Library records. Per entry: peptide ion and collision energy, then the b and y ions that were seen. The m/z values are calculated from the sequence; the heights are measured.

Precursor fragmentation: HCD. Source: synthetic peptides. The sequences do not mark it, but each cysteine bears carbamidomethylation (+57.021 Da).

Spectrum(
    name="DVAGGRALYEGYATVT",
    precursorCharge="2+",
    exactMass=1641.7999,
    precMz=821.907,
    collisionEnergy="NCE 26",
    peaks=[(120.0655, 0.04, "y1"), (215.1026, 0.27, "b2"), (219.1339, 0.39, "y2"), (286.1397, 0.12, "b3"), (320.1816, 0.12, "y3"), (343.1612, 0.04, "b4"), (391.2187, 0.11, "y4"), (516.7591, 0.04, "b10++"), (545.2698, 0.41, "b11++"), (556.2838, 0.11, "b6"), (611.3035, 0.04, "y6"), (626.8015, 1.00, "b12++"), (662.3200, 0.66, "b13++"), (712.8439, 0.73, "b14++"), (740.4050, 0.61, "b8"), (762.3781, 0.07, "b15++"), (903.4683, 0.48, "b9"), (1032.5109, 0.54, "b10"), (1089.5323, 0.68, "b11"), (1252.5957, 0.41, "b12"), (1323.6328, 0.39, "b13"), (1357.6747, 0.04, "y13"), (1424.6804, 0.20, "b14")]
)

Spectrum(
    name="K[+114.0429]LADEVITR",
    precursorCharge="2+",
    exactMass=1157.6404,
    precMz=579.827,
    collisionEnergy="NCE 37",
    peaks=[(175.1190, 0.13, "y1"), (276.1666, 0.08, "y2"), (356.2292, 0.06, "b2"), (389.2507, 0.08, "y3"), (427.2664, 0.06, "b3"), (488.3191, 0.15, "y4"), (542.2933, 0.01, "b4"), (617.3617, 0.33, "y5"), (732.3887, 0.24, "y6"), (770.4043, 0.01, "b6"), (803.4258, 1.00, "y7"), (916.5098, 0.34, "y8")]
)

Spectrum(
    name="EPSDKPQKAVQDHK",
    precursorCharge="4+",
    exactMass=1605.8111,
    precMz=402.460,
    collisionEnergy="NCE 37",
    peaks=[(142.5895, 0.04, "y2++"), (147.1128, 0.25, "y1"), (227.1026, 0.03, "b2"), (284.1717, 1.00, "y2"), (313.6665, 0.03, "y5++"), (349.1850, 0.03, "y6++"), (393.5595, 0.01, "y10+++"), (399.1987, 0.22, "y3"), (413.2325, 0.03, "y7++"), (460.9125, 0.03, "y12+++"), (477.2618, 0.04, "y8++"), (525.7881, 0.34, "y9++"), (527.2573, 0.24, "y4"), (589.8356, 0.05, "y10++"), (626.3256, 0.30, "y5"), (647.3491, 0.01, "y11++"), (662.3306, 0.06, "b12++"), (690.8651, 0.01, "y12++"), (697.3628, 0.44, "y6"), (825.4577, 0.28, "y7"), (953.5163, 0.04, "y8"), (1050.5691, 0.06, "y9")]
)

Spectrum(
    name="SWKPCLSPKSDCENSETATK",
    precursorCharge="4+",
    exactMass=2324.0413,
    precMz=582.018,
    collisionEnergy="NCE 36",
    peaks=[(147.1128, 0.88, "y1"), (248.1605, 0.88, "y2"), (274.1186, 0.97, "b2"), (319.1976, 0.51, "y3"), (330.1521, 0.10, "b5++"), (420.2453, 0.96, "y4"), (430.2102, 0.17, "b7++"), (440.2064, 0.16, "y8++"), (499.2664, 0.16, "b4"), (549.2878, 0.52, "y5"), (586.3000, 0.42, "b10++"), (636.3199, 1.00, "y6"), (643.8135, 0.15, "b11++"), (659.2970, 0.35, "b5"), (723.8289, 0.10, "b12++"), (733.8250, 0.15, "y13++"), (750.3629, 0.44, "y7"), (772.3810, 0.34, "b6"), (788.3502, 0.10, "b13++"), (859.4131, 0.30, "b7"), (1039.4360, 0.09, "y9")]
)

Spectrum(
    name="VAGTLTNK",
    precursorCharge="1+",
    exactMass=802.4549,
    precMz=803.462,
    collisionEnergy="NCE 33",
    peaks=[(147.1128, 0.17, "y1"), (171.1128, 0.20, "b2"), (228.1343, 0.14, "b3"), (261.1557, 0.55, "y2"), (329.1819, 0.46, "b4"), (362.2034, 1.00, "y3"), (442.2660, 0.11, "b5"), (475.2875, 0.34, "y4"), (543.3137, 0.09, "b6"), (576.3351, 0.13, "y5"), (633.3566, 0.32, "y6"), (657.3566, 0.09, "b7"), (704.3937, 0.21, "y7")]
)

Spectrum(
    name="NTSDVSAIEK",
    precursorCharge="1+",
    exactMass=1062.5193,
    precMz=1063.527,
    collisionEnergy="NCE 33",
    peaks=[(147.1128, 0.17, "y1"), (216.0979, 0.55, "b2"), (276.1554, 0.38, "y2"), (389.2395, 0.49, "y3"), (418.1569, 1.00, "b4"), (460.2766, 0.53, "y4"), (517.2253, 0.31, "b5"), (547.3086, 0.79, "y5"), (604.2573, 0.18, "b6"), (646.3770, 0.49, "y6"), (675.2944, 0.27, "b7"), (761.4039, 0.17, "y7"), (788.3785, 0.16, "b8"), (848.4360, 0.15, "y8")]
)

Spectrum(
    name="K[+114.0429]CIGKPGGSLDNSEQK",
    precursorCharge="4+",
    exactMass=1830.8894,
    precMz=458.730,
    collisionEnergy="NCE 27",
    peaks=[(147.1128, 0.28, "y1"), (246.1266, 0.10, "y4++"), (275.1714, 0.19, "y2"), (403.1758, 0.34, "b2"), (404.2140, 0.12, "y3"), (428.2289, 0.05, "b7++"), (456.7396, 0.12, "b8++"), (477.2476, 0.05, "y14+++"), (491.2460, 1.00, "y4"), (500.2556, 0.94, "b9++"), (516.2599, 0.39, "b3"), (556.7977, 0.33, "b10++"), (566.2675, 0.12, "y11++"), (573.2814, 0.32, "b4"), (605.2889, 0.50, "y5"), (614.3112, 0.55, "b11++"), (658.8257, 0.13, "y13++"), (671.3326, 0.15, "b12++"), (701.3763, 0.09, "b5"), (714.8486, 0.05, "b13++"), (715.3677, 0.12, "y14++"), (720.3159, 0.51, "y6")]
)

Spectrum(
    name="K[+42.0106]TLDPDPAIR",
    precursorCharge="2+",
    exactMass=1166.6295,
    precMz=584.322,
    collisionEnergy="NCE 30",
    peaks=[(175.1190, 0.06, "y1"), (272.1605, 0.41, "b2"), (334.6899, 0.03, "y6++"), (359.2401, 0.01, "y3"), (385.2445, 0.14, "b3"), (456.2929, 0.89, "y4"), (500.2715, 0.31, "b4"), (571.3198, 0.02, "y5"), (668.3726, 1.00, "y6"), (712.3512, 0.04, "b6"), (783.3995, 0.26, "y7"), (896.4836, 0.45, "y8"), (997.5313, 0.17, "y9")]
)

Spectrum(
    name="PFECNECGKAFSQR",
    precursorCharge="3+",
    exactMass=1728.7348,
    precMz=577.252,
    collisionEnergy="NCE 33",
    peaks=[(175.1190, 0.16, "y1"), (245.1284, 0.36, "b2"), (303.1775, 0.06, "y2"), (368.7086, 0.04, "y6++"), (374.1711, 0.15, "b3"), (390.2096, 0.33, "y3"), (397.2194, 0.04, "y7++"), (477.2347, 0.19, "y8++"), (534.2017, 0.06, "b4"), (537.2780, 0.51, "y4"), (541.7560, 0.07, "y9++"), (597.2393, 0.04, "b10++"), (598.7775, 0.21, "y10++"), (608.3151, 0.92, "y5"), (648.2446, 0.05, "b5"), (670.7736, 0.07, "b11++"), (678.7928, 0.66, "y11++"), (736.4100, 0.10, "y6"), (743.3141, 0.92, "y12++"), (777.2872, 0.07, "b6"), (793.4315, 0.32, "y7"), (816.8483, 1.00, "y13++"), (953.4622, 0.22, "y8"), (994.3394, 0.02, "b8"), (1082.5048, 0.08, "y9"), (1196.5477, 0.08, "y10"), (1356.5784, 0.03, "y11")]
)

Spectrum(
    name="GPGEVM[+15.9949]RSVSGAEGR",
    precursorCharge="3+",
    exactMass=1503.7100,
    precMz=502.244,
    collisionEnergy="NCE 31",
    peaks=[(155.0815, 0.22, "b2"), (175.1190, 0.04, "y1"), (212.1030, 0.10, "b3"), (232.1404, 0.14, "y2"), (288.6404, 0.02, "y6++"), (341.1456, 0.07, "b4"), (361.1830, 0.03, "y3"), (415.6949, 0.04, "b8++"), (432.2201, 0.03, "y4"), (440.2140, 0.01, "b5"), (459.7412, 0.07, "y9++"), (465.2291, 0.03, "b9++"), (489.2416, 0.15, "y5"), (533.2589, 0.14, "y10++"), (576.2736, 0.41, "y6"), (582.7932, 0.38, "y11++"), (647.3145, 0.17, "y12++"), (675.3420, 0.05, "y7"), (675.8251, 1.00, "y13++"), (762.3741, 0.03, "y8"), (830.3825, 0.01, "b8"), (918.4752, 0.02, "y9")]
)

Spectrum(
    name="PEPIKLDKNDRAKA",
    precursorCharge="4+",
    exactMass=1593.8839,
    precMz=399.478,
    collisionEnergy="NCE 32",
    peaks=[(218.1499, 0.17, "y2"), (223.1477, 0.05, "y4++"), (227.1026, 0.82, "b2"), (324.1554, 0.21, "b3"), (337.6826, 0.06, "y6++"), (344.1928, 0.07, "y9+++"), (386.8912, 0.05, "y10+++"), (401.7301, 0.40, "y7++"), (424.5858, 0.05, "y11+++"), (437.2395, 0.07, "b4"), (445.2881, 0.14, "y4"), (456.9368, 0.50, "y12+++"), (459.2436, 0.53, "y8++"), (515.7856, 0.50, "y9++"), (560.3151, 0.20, "y5"), (579.8331, 1.00, "y10++"), (636.3751, 0.47, "y11++"), (674.3580, 0.59, "y6"), (802.4530, 0.16, "y7"), (917.4799, 0.18, "y8"), (1030.5640, 0.15, "y9")]
)

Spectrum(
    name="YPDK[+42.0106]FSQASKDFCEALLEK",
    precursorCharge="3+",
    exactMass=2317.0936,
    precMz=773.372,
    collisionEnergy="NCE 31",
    peaks=[(147.1128, 0.70, "y1"), (276.1554, 0.50, "y2"), (389.2395, 0.41, "y3"), (502.3235, 0.14, "y4"), (546.2559, 0.16, "b4"), (626.8157, 0.09, "y10++"), (655.3066, 0.20, "b11++"), (693.3243, 0.32, "b5"), (702.4033, 0.09, "y6"), (813.3956, 0.61, "y14++"), (862.4339, 0.48, "y7"), (873.3774, 0.18, "b14++"), (886.9298, 0.80, "y15++"), (971.9826, 0.61, "y16++"), (979.4520, 0.16, "b8"), (1009.5023, 0.48, "y8"), (1029.4961, 1.00, "y17++"), (1078.0225, 0.75, "y18++"), (1124.5293, 0.75, "y9"), (1252.6241, 0.18, "y10"), (1410.6934, 0.16, "y12")]
)

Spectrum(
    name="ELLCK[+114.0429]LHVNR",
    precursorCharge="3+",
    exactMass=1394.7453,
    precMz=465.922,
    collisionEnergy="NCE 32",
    peaks=[(175.1190, 0.20, "y1"), (243.1339, 0.12, "b2"), (263.1483, 0.15, "y4++"), (289.1619, 0.33, "y2"), (319.6903, 0.09, "y5++"), (388.2303, 0.48, "y3"), (440.7592, 0.30, "y6++"), (520.7745, 1.00, "y7++"), (525.2892, 0.85, "y4"), (554.3026, 0.02, "b8++"), (577.3166, 0.58, "y8++"), (633.8586, 0.04, "y9++"), (638.3733, 0.68, "y5"), (880.5112, 0.19, "y6"), (1040.5417, 0.06, "y7")]
)

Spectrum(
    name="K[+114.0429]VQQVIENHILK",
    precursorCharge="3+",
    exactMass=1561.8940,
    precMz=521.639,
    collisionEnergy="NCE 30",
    peaks=[(147.1128, 0.25, "y1"), (235.6397, 0.07, "b3++"), (260.1969, 0.16, "y2"), (299.6690, 0.13, "b4++"), (312.6950, 0.06, "y5++"), (342.2136, 0.17, "b2"), (349.2032, 0.07, "b5++"), (373.2809, 0.08, "y3"), (377.2163, 0.07, "y6++"), (433.7584, 0.18, "y7++"), (470.2722, 0.23, "b3"), (483.2926, 0.06, "y8++"), (547.3218, 0.04, "y9++"), (595.8174, 0.16, "b9++"), (598.3307, 0.68, "b4"), (611.3511, 0.12, "y10++"), (624.3828, 0.28, "y5"), (652.3595, 0.15, "b10++"), (660.8853, 0.06, "y11++"), (697.3992, 0.49, "b5"), (708.9016, 0.04, "b11++"), (753.4254, 1.00, "y6"), (810.4832, 0.04, "b6"), (866.5094, 0.86, "y7"), (965.5778, 0.16, "y8"), (1053.5687, 0.03, "b8"), (1093.6365, 0.06, "y9"), (1190.6277, 0.02, "b9")]
)